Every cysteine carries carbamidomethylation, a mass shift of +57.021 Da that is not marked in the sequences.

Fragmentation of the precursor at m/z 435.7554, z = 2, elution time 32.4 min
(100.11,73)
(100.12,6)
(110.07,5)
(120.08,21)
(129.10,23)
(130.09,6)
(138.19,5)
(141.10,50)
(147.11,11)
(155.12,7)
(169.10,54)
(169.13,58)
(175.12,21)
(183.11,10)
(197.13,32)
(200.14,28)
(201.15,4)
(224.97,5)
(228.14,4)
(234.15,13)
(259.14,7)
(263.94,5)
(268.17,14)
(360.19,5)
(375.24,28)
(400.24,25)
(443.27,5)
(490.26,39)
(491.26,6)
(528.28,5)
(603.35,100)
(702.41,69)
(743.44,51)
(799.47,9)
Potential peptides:
1) APVIDVTR [near certain, 99%]
Mods: none
Formula: C38H67N11O12
Calculated mass: 869.4971 Da
Backbone bonds with an ion: 6 of 7
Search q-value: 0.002
Stretches of unproven order: V6-T7
Fragment matches:
a2+	141.10
b2+	169.10
PV-CO internal	169.13
y1+	175.12
PV internal	197.13
y2-NH3+	259.14
b3+	268.17
y3+	375.24
y7++	400.24
y4+	490.26
y5+	603.35
y6+	702.41
y7+	799.47

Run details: The sample: organism: Plasmodium falciparum. Digest: trypsin. These are HCD spectra.